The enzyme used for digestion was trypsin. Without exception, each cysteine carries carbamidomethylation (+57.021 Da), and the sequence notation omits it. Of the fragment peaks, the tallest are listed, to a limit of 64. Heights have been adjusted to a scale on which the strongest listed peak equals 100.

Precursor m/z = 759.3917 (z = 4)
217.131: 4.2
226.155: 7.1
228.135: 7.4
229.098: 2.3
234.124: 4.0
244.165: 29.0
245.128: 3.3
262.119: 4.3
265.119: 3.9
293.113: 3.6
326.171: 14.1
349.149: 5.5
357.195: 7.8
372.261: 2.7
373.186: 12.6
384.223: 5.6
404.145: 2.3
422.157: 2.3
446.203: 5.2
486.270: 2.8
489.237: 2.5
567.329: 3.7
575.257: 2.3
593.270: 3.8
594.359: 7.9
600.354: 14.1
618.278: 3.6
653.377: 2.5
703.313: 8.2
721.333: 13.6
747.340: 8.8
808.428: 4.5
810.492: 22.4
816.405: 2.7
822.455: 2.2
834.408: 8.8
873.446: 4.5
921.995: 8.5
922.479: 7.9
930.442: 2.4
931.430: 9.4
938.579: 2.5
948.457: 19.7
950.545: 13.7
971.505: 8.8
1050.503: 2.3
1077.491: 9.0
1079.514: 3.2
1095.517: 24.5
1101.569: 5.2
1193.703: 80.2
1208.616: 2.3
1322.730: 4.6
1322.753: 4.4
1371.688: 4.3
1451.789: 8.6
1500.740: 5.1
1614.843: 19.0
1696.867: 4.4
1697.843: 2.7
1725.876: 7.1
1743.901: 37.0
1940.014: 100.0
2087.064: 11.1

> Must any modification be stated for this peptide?
Modifications to report: none.

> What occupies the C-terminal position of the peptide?
The residue is lysine (K).

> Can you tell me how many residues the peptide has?
A total of 27 residues.

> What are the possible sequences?
FGGSPFQINFPVEYEEPGTKPLPMKPK
Estimated probability: 99%
Next best: none

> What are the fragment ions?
{"y2-H2O": 226.155, "internal IN": 228.135, "internal PM": 229.098, "a3": 234.124, "y2": 244.165, "internal PF": 245.128, "b3": 262.119, "internal EY-CO": 265.119, "internal EY": 293.113, "internal PVE": 326.171, "b4": 349.149, "internal PMK": 357.195, "y3": 372.261, "internal PFQ": 373.186, "internal PGTK": 384.223, "internal EYE-H2O": 404.145, "internal EYE": 422.157, "b5": 446.203, "y4-NH3": 486.270, "internal PVEY": 489.237, "internal PLPMK": 567.329, "b6-H2O": 575.257, "b6": 593.270, "internal PGTKPL": 594.359, "y5": 600.354, "internal PVEYE": 618.278, "y12-NH3++": 653.377, "b7-H2O": 703.313, "b7": 721.333, "y7": 810.492, "b8-H2O": 816.405, "b8": 834.408, "y16++": 921.995, "b9-H2O": 930.442, "b9-NH3": 931.430, "y8": 938.579, "b9": 948.457, "b10": 1095.517, "y11": 1193.703, "y12": 1322.753, "y13": 1451.789, "y14": 1614.843, "y15-H2O": 1725.876, "y15": 1743.901, "y17": 1940.014, "y18": 2087.064}